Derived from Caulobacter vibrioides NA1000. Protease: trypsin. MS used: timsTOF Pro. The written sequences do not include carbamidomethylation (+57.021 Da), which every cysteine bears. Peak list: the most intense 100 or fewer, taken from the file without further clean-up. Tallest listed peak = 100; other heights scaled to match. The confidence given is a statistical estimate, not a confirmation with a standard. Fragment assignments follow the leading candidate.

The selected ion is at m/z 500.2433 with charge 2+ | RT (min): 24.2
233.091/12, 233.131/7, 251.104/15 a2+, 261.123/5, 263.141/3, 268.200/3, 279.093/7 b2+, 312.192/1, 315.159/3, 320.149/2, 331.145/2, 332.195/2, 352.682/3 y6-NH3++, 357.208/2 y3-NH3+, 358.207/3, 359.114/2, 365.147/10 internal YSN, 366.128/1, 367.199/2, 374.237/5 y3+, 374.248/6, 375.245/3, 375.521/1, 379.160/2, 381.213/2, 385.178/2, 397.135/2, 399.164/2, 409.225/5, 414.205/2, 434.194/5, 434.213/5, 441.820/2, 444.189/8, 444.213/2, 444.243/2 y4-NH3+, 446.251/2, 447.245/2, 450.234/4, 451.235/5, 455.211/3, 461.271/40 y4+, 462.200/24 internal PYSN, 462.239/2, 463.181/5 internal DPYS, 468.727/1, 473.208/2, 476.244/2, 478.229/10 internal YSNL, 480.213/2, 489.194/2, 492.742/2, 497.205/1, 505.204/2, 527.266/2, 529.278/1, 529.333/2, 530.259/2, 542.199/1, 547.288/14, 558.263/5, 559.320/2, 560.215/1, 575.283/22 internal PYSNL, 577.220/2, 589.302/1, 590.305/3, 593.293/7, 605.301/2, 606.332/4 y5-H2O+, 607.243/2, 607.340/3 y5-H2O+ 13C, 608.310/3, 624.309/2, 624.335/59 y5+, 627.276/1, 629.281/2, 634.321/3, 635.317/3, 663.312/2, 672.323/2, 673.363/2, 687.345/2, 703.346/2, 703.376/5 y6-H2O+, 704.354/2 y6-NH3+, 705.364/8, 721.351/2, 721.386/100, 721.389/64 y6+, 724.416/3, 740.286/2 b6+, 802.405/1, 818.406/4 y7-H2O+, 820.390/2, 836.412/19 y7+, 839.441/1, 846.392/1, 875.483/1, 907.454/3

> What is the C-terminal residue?
Lysine, K.

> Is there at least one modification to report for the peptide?
Nope.

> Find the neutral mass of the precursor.
The value is 998.472 Da, the product of (m/z − 1.00728) and 2.

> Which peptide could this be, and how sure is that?
YDPYSNLK 99%

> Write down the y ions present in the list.
y3, y4, y5, y6 and y7.

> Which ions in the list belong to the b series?
b2 and b6.

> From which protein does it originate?
Serine protease, peptidase family S9A (CCNA_03802, A0A0H3CD87), residues 637 to 644.

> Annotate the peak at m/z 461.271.
What appears at m/z 461.271 is y4+, namely the last 4 residues (SNLK), charge 1+.